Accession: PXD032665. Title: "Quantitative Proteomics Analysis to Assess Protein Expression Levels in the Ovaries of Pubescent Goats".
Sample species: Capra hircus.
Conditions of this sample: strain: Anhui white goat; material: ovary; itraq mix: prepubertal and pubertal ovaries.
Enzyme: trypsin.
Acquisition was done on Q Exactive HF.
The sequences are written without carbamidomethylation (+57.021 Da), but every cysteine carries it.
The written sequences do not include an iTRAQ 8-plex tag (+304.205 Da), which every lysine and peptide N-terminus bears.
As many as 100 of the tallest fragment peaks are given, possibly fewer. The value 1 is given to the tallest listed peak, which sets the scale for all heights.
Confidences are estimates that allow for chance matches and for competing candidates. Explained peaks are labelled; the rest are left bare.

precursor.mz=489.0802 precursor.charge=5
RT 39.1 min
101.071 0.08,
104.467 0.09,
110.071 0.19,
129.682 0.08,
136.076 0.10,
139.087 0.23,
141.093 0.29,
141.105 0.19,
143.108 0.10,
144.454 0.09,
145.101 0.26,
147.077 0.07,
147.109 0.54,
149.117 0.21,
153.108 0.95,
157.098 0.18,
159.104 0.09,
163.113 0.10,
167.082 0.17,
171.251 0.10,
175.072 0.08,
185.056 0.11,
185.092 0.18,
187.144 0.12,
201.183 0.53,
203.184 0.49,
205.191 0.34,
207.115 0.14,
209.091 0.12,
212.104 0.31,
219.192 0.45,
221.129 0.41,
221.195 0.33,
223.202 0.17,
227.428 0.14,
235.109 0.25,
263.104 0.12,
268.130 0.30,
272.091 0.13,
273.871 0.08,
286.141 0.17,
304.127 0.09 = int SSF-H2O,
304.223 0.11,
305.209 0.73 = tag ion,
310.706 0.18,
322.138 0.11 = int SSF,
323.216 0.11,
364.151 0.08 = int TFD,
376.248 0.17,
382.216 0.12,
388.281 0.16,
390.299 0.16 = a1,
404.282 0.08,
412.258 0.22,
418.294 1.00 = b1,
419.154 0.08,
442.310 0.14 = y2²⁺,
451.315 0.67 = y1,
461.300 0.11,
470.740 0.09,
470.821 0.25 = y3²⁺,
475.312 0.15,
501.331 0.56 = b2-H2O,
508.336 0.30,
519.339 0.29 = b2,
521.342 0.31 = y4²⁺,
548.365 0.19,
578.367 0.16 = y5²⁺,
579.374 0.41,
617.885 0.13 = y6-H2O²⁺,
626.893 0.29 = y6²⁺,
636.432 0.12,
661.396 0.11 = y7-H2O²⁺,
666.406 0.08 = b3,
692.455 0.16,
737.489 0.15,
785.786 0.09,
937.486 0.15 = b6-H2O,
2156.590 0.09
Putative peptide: LTFDSSFSPNTGKK (confidence 99%)
Mods: only the fixed ones | Mass error: -3.4 ppm | Bonds covered: 9 of 13 | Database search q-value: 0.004 | Residues whose order the peaks leave open: D4-S8